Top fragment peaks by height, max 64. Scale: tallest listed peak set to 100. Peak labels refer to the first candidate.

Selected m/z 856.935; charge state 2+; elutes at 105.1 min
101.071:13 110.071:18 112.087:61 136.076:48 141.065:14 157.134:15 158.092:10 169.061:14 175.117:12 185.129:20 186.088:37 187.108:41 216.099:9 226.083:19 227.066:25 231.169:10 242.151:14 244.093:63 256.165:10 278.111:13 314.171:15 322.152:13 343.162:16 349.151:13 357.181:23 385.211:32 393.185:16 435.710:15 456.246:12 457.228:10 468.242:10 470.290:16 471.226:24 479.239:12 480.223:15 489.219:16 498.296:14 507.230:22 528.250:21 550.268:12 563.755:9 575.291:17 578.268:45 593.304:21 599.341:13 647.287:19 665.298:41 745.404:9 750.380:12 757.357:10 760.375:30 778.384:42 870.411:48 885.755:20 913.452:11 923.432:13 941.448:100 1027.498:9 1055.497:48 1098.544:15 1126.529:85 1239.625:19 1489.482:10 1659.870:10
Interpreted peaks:
231.169 → y2
186.088 → b2
507.230 → b5
578.268 → b6
665.298 → b7
778.384 → b8
941.448 → b9
471.226 → b9^2
1055.497 → b10
528.250 → b10^2
1126.529 → b11
1239.625 → b12
456.246 → y4-H2O
457.228 → y4-NH3
169.061 → b2-NH3
489.219 → b5-H2O
647.287 → b7-H2O
760.375 → b8-H2O
923.432 → b9-H2O
158.092 → a2
479.239 → a5
913.452 → a9
1027.498 → a10
157.134 → int AL-CO
185.129 → int AL
216.099 → int QD-CO
242.151 → int LQ
244.093 → int QD
322.152 → int PSH
343.162 → int QDV
349.151 → int YNA
393.185 → int PSHA
480.223 → int PSHAS
593.304 → int PSHASL
101.071 → imm Q
110.071 → imm H
136.076 → imm Y
Rank 1: ANPSHASLYNALQDVL
Confidence in the match: 99%
Modified residues: none; Share of listed intensity explained: 65%; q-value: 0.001; Cleavage: one end was not made by the enzyme

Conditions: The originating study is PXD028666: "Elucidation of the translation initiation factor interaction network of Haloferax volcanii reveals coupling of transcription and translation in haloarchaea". Sample source (organism): Haloferax volcanii. Recorded for this sample: material: cytoplasmic extract, nickel affinity eluate; extract: His6-tag co-affinity isolation, tryptic digest. The digesting enzyme was trypsin. Tandem mass spectra were obtained on LTQ Orbitrap Velos by means of HCD fragmentation.